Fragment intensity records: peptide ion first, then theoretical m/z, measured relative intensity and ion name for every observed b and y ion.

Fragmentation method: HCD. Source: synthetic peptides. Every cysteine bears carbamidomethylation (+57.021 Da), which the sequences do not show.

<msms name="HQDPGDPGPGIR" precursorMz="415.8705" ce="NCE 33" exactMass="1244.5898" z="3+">
<mass_to_charge>175.119 221.642 239.606 250.153 266.125 288.203 298.679 345.224 381.152 442.277 478.204 499.299 535.226 596.352 650.253 804.327</mass_to_charge>
<rel>30 31 1 1 45 5 31 21 87 93 1 100 30 72 47 2</rel>
<annotation>"y(1)" "y(4)^2" "b(4)^2" "y(5)^2" "b(2)" "y(2)" "y(6)^2" "y(3)" "b(3)" "y(4)" "b(4)" "y(5)" "b(5)" "y(6)" "b(6)" "b(8)"</annotation>
</msms>

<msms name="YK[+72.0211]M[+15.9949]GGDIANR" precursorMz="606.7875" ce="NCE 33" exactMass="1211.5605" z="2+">
<mass_to_charge>175.119 289.162 323.169 360.199 364.187 425.198 473.283 511.222 525.256 568.244 588.310 625.265 645.331 702.353 740.292 849.388 853.376 924.413 1038.456 1049.504</mass_to_charge>
<rel>9 6 1 15 54 2 32 7 23 1 6 1 12 100 2 88 1 1 1 5</rel>
<annotation>"y(1)" "y(2)" "y(6)^2" "y(3)" "b(2)" "y(8)^2" "y(4)" "b(3)" "y(9)^2" "b(4)" "y(5)" "b(5)" "y(6)" "y(7)" "b(6)" "y(8)" "b(7)" "b(8)" "b(9)" "y(9)"</annotation>
</msms>

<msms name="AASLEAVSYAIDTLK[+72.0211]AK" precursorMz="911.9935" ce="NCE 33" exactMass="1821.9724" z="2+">
<mass_to_charge>143.081 147.113 218.150 230.114 343.198 418.266 472.240 531.350 543.277 632.398 747.425 860.509 931.546 1094.609 1181.641 1280.710 1351.747 1405.721 1480.789</mass_to_charge>
<rel>10 48 14 34 4 63 22 19 21 32 31 28 39 33 100 32 31 6 12</rel>
<annotation>"b(2)" "y(1)" "y(2)" "b(3)" "b(4)" "y(3)" "b(5)" "y(4)" "b(6)" "y(5)" "y(6)" "y(7)" "y(8)" "y(9)" "y(10)" "y(11)" "y(12)" "b(14)" "y(13)"</annotation>
</msms>